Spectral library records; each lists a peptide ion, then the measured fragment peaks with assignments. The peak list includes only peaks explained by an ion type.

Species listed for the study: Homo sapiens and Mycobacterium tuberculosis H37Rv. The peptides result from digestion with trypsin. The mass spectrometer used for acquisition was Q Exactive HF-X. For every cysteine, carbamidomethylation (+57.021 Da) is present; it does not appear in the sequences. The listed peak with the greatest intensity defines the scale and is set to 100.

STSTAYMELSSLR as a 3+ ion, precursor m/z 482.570
102.055	38	immonium E
104.053	63	immonium M
136.076	63	immonium Y
158.092	16	y1-17
161.092	17	a2
171.076	16	b2-18
175.119	54	y1
189.087	16	b2
288.202	17	y2
375.236	22	y3
462.267	100	y4
575.350	69	y5
704.393	54	y6
835.438	16	y7
How sure: high, 99%